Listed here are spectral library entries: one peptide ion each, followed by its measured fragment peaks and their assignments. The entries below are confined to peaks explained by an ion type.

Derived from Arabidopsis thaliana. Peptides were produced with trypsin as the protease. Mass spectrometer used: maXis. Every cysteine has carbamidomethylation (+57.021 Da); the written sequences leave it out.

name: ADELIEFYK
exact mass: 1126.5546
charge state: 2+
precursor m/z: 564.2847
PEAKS
1. 310.173:45 <y2>
2. 316.115:35 <b3>
3. 358.163:17 <int. DEL>
4. 390.205:37 <int. IEF>
5. 457.245:75 <y3>
6. 568.278:28 <y4-H2O>
7. 586.293:100 <y4>
8. 699.371:43 <y5>
9. 812.451:48 <y6>
10. 941.490:32 <y7>
$$$$
Est. probability: 99%

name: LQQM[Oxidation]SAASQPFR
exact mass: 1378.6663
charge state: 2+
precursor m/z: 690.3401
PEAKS
1. 225.123:24 <b2-NH3>
2. 242.149:59 <b2>
3. 370.211:38 <b3>
4. 419.238:83 <y3>
5. 547.297:18 <y4>
6. 625.296:21 <y11-NH3^2>
7. 634.329:64 <y5>
8. 675.300:15 <b6>
9. 688.331:27 <y6-NH3>
10. 705.370:73 <y6>
11. 776.403:47 <y7>
12. 863.439:100 <y8>
13. 946.474:58 <y9-CH4SO>
14. 1010.463:38 <y9>
15. 1074.532:91 <y10-CH4SO>
16. 1138.536:64 <y10>
$$$$
Est. probability: 99%

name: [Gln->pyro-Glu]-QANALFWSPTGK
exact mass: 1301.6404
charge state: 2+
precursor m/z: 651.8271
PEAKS
1. 297.119:100 <b3>
2. 368.155:60 <b4>
3. 402.233:47 <y4>
4. 453.245:11 <a5>
5. 481.244:27 <b5>
6. 489.265:69 <y5>
7. 675.345:24 <y6>
8. 814.398:10 <b7>
9. 822.421:28 <y7>
$$$$
Est. probability: 99%